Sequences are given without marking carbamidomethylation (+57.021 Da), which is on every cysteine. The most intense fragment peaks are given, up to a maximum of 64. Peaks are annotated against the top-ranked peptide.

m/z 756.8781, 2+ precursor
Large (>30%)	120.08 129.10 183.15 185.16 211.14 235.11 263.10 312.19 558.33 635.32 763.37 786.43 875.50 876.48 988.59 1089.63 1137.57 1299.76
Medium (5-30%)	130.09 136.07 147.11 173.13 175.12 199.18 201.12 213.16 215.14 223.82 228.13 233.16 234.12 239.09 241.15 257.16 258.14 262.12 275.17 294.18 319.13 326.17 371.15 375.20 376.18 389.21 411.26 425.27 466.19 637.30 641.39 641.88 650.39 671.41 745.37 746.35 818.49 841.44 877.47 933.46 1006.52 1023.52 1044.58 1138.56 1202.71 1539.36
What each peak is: 147.11 [y1]; 275.17 [y2]; 635.32 [y5]; 763.37 [y6]; 1023.52 [y8]; 1137.57 [y9]; 263.10 [b2]; 376.18 [b3]; 637.30 [b5]; 129.10 [y1-H2O]; 130.09 [y1-NH3]; 257.16 [y2-H2O]; 258.14 [y2-NH3]; 745.37 [y6-H2O]; 746.35 [y6-NH3]; 235.11 [a2]; 375.20 [int FIN]; 389.21 [int FIQ]; 120.08 [F immonium]
Suggested sequence: DFINFIQSCLQK (prob. 0.99)
Elemental formula: C68H105N17O20S
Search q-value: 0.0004
Source protein: Serine/threonine-protein kinase dst2 (dst2, Q55GC2)
Residues: 248-259
Organism: Dictyostelium discoideum
Precursor neutral mass: 1511.742 Da
Stretches of unproven order: D1-F2, S8-L10
Apparently also in the isolation window: VIPLTLGFIGVINR [z=2] - 175.12 [y1]; 213.16 [b2]; 558.33 [y5]; 818.49 [y7]; 875.50 [y8]; 988.59 [y9]; 1089.63 [y10]

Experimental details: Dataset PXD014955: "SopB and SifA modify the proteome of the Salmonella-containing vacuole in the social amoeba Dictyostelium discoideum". The study covers Dictyostelium discoideum and Salmonella enterica subsp. enterica serovar Typhimurium str. 14028S. Experimental condition: fraction: gel slice 3. Proteolytic enzyme: trypsin. Instrument: Q Exactive; fragmentation: HCD.